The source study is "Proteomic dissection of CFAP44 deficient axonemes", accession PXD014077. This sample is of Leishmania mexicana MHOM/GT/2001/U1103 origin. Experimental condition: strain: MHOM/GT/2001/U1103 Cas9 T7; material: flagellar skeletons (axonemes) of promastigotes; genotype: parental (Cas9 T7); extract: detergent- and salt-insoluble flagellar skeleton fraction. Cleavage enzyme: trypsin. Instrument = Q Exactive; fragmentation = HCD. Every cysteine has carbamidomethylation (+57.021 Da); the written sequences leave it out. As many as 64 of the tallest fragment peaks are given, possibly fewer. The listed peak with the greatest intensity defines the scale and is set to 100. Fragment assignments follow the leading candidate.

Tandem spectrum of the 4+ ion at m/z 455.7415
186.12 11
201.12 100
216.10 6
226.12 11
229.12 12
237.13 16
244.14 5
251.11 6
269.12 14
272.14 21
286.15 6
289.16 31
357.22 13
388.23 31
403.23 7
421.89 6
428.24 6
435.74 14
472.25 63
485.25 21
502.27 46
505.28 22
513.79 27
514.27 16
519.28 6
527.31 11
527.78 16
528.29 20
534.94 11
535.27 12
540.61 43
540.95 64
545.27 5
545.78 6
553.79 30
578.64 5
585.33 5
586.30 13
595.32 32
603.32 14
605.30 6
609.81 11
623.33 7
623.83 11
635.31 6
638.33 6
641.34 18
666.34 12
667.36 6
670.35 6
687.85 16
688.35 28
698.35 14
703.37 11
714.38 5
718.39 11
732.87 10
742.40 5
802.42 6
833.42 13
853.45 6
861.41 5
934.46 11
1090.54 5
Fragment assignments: b_4+ (472.25); y_4+ (502.27); y_3+ (388.23); y_2+ (289.16); y_9++ (553.79); y_4-NH3+ (485.25); y_2-NH3+ (272.14); b_9++ iso1 (528.29); b_9++ (527.78); y_5+ (603.32); b_7++ (435.74); b_3+ (357.22); y_5-NH3+ (586.30); y_11-NH3++ (666.34); b_7-NH3+ (853.45); b_9-NH3++ (519.28); y_9-NH3++ iso1 (545.78); b_2+ (244.14); b_6+ (714.38); y_9-NH3++ (545.27); b_5+ (585.33)
Proposed sequence: RSLDIERPSYTNVNR
ID confidence: almost certain, 99%
Formula: C76H126N26O26 | Mass error: +1.8 ppm | Matched intensity: 37% | Bonds covered: 11 of 14 | Measured neutral mass: 1818.937 Da